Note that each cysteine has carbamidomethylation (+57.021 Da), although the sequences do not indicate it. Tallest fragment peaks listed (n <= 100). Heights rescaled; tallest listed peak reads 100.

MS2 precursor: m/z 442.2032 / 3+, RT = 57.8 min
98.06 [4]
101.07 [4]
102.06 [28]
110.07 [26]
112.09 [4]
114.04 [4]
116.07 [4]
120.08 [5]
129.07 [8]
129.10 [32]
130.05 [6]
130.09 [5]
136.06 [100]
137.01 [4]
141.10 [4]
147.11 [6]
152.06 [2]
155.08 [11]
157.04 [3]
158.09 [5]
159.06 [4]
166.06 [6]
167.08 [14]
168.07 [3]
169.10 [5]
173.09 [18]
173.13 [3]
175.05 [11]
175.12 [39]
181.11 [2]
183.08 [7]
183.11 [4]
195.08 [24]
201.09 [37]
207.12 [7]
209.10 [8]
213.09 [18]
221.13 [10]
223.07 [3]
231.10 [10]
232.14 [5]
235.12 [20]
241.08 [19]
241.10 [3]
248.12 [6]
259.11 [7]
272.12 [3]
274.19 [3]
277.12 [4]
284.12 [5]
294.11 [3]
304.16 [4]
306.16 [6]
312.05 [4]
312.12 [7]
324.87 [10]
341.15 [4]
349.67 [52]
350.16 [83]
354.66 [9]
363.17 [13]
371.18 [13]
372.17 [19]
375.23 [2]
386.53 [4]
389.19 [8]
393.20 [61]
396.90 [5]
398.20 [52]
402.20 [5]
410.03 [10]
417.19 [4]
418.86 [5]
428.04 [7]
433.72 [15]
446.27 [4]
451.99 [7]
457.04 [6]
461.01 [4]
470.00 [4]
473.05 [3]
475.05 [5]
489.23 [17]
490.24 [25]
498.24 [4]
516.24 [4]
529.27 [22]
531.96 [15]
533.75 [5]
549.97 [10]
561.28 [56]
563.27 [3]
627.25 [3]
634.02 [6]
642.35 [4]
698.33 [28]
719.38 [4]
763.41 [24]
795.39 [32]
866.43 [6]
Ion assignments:
mz,ion
175.12,y(1) +R
304.16,y(2) +E
490.24,y(3) +W
561.28,y(4) +A
698.33,y(5) +H
349.67,y(5) 2+
795.39,y(6) +P
398.20,y(6) 2+
866.43,y(7) +A
433.72,y(7) 2+
498.24,y(8) 2+ +E
533.75,y(9) 2+ +A
158.09,y(1)-NH3
341.15,y(5)-NH3 2+
389.19,y(6)-H2O 2+
489.23,y(8)-H2O 2+
241.08,b(2)-H2O
312.12,b(3)-H2O
102.06,a(1)
231.10,a(2)
272.12,int(AEA)
306.16,int(APH)
110.07,immonium H
112.09,immonium R-NH3
Sequence: EEAEAPHAWER
Chance of being right: 0.99
Mods: none
Molecular formula: C57H81N17O20
Monoisotopic mass: 1323.5844 Da
Precursor mass error: +2.6 ppm
Matched intensity: 36%
Bonds covered: 9 of 10

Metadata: Species in the dataset: Macaca mulatta and Rattus norvegicus. Peptides were generated by digestion with trypsin. MS/MS acquired on Q Exactive.